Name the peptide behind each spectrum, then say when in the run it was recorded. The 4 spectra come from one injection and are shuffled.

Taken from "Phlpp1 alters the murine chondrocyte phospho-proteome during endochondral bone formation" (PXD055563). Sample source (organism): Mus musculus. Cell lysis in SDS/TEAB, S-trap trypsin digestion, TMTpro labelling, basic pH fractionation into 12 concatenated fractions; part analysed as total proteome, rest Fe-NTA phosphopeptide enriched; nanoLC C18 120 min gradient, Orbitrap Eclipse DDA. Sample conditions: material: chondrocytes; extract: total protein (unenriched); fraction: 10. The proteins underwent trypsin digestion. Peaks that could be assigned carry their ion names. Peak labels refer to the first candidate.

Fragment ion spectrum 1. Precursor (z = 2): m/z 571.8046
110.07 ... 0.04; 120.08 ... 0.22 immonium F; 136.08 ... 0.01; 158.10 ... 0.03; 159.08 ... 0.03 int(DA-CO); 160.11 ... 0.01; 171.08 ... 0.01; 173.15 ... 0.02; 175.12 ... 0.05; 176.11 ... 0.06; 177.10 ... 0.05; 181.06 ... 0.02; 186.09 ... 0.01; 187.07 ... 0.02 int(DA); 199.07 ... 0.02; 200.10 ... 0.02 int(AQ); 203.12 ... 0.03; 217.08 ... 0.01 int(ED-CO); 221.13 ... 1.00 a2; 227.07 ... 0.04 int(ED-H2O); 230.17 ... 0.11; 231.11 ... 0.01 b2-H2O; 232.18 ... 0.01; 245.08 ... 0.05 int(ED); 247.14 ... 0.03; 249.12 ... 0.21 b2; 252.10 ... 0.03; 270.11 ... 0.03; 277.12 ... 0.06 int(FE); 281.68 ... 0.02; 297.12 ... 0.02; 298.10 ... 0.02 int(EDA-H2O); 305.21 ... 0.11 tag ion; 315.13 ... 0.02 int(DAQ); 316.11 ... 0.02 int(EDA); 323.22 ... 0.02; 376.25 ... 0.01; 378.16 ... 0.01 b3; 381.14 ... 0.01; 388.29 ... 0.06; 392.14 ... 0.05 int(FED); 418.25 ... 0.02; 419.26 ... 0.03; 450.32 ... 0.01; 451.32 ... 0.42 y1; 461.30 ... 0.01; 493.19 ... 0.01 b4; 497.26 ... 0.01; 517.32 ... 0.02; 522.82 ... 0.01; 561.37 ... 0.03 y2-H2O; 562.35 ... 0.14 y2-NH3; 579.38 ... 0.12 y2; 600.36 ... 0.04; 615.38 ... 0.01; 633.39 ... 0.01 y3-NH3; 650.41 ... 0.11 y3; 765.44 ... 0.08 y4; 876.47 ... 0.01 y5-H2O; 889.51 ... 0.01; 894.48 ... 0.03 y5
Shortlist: {"TFEDAQK(+304.21)": "98%"}
Recorded at 37.0 min

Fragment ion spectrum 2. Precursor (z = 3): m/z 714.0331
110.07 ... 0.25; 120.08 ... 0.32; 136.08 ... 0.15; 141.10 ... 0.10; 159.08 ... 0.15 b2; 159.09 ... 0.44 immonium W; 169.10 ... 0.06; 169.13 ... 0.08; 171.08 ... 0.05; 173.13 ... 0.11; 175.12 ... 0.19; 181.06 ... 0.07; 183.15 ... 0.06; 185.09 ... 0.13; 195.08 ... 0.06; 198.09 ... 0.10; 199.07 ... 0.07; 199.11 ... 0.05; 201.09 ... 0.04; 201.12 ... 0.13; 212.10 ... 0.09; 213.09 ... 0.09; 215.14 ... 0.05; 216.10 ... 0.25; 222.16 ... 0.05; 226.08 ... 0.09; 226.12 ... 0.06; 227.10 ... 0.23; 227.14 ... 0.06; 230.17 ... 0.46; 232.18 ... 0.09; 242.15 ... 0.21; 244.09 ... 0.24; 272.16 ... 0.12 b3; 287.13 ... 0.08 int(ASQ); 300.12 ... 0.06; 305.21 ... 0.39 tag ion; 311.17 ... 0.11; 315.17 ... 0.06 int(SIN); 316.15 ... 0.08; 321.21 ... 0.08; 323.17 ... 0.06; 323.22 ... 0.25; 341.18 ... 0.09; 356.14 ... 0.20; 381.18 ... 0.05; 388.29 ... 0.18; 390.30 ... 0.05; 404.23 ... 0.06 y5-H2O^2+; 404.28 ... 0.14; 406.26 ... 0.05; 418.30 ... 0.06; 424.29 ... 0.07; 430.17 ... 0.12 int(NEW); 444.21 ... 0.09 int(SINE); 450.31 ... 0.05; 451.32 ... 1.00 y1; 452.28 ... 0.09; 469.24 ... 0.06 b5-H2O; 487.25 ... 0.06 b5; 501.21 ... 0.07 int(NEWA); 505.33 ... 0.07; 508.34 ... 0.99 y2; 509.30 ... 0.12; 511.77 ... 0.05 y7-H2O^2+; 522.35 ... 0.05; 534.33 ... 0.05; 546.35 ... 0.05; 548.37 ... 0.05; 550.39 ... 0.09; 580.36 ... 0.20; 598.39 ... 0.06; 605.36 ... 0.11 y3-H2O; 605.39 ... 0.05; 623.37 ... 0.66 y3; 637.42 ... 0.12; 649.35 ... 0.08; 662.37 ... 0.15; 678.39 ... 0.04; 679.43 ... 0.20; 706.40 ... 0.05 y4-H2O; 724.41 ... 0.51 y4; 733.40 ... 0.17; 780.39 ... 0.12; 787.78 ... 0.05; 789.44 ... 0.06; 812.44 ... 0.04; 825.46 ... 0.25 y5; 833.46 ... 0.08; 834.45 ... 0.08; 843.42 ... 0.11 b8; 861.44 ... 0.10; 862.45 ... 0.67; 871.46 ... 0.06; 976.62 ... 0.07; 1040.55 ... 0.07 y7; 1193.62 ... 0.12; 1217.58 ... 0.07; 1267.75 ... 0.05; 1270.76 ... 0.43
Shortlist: {"SALQSINEWASQTTDGK(+304.21)": "99%"}
Recorded at 87.8 min

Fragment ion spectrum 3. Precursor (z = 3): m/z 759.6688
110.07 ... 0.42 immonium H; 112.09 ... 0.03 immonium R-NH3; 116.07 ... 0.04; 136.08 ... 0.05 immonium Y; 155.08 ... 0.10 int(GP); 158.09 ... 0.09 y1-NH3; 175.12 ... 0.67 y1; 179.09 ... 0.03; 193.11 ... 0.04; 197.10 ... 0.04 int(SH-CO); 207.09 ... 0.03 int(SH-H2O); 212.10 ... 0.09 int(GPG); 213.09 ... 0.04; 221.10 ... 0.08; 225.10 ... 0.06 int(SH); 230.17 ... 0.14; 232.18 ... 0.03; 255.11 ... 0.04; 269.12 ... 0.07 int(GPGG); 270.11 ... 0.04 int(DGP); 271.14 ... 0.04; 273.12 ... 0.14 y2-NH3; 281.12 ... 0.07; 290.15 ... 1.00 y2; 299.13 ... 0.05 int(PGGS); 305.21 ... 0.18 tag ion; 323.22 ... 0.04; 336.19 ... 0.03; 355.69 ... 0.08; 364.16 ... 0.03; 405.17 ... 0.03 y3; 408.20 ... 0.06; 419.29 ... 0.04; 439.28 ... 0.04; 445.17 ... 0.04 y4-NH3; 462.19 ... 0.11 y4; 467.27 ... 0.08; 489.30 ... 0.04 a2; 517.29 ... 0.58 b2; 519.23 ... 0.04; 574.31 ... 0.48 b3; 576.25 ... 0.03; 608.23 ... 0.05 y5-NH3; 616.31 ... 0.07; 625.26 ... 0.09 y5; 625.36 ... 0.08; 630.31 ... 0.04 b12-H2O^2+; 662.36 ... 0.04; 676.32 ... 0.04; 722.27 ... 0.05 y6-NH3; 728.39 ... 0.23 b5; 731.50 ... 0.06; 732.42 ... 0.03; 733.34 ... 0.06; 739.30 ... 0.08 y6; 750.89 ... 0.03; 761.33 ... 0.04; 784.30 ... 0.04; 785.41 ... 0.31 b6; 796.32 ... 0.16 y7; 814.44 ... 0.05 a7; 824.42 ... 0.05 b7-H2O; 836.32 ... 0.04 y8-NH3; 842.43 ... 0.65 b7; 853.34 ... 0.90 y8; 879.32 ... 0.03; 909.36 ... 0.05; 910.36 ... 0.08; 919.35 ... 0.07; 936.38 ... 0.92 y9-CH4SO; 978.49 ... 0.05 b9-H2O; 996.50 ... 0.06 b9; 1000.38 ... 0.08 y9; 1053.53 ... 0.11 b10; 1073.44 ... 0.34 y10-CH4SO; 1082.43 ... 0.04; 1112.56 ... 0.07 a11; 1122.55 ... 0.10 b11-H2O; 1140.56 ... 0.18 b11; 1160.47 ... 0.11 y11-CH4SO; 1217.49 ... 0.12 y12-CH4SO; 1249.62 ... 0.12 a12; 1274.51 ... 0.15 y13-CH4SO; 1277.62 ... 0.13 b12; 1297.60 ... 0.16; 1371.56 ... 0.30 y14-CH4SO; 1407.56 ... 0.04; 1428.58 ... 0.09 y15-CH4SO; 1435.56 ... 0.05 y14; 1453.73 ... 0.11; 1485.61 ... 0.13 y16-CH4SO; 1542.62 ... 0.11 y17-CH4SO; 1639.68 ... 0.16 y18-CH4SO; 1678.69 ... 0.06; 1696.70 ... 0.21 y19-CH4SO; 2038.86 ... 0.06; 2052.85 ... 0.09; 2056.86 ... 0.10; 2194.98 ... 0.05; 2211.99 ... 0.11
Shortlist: {"(+304.21)-PDGPGGGPGGSHM(+15.99)GGNYGDDR": "99%"}
Recorded at 31.4 min

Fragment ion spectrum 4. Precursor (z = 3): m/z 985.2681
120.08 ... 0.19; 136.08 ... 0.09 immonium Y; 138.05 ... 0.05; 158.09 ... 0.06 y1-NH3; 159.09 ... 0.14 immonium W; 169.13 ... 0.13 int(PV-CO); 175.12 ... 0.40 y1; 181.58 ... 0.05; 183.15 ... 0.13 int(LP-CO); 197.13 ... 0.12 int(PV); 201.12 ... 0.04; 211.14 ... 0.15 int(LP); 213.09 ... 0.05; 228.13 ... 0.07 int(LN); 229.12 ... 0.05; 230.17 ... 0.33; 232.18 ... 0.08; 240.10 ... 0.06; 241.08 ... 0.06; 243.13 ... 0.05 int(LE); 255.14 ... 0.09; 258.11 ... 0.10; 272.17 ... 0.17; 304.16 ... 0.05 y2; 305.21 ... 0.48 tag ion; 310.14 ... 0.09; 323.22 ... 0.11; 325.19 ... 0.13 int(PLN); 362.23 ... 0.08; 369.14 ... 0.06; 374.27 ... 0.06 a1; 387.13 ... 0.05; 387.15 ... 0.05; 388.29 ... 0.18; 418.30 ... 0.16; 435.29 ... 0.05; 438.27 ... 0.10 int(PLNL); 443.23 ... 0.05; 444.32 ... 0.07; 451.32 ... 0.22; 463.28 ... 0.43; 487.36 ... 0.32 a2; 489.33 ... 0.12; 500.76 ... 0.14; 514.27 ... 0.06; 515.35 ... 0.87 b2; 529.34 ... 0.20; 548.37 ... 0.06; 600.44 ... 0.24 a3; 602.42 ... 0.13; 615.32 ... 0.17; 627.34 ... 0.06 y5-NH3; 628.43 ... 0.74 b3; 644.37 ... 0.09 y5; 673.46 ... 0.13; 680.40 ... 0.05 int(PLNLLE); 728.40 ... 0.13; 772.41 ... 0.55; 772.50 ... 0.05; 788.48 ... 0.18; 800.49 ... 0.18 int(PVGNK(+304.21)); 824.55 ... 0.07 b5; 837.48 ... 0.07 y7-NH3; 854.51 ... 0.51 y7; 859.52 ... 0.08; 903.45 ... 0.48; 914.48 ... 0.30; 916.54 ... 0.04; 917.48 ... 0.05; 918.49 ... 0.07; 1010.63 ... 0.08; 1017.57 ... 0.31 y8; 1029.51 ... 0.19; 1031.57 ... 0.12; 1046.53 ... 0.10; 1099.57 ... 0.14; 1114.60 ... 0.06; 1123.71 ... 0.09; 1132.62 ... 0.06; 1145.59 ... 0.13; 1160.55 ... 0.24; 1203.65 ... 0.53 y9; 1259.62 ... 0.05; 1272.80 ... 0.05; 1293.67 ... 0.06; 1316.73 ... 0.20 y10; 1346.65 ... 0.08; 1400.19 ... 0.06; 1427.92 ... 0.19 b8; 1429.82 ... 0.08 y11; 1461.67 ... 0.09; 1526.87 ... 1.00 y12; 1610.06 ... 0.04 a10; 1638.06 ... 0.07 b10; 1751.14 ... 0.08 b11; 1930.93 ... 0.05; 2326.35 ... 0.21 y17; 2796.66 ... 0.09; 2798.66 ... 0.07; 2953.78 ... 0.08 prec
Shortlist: {"(+304.21)-PLLPVGNK(+304.21)PLIWYPLNLLER": "99%"}
Recorded at 128.4 min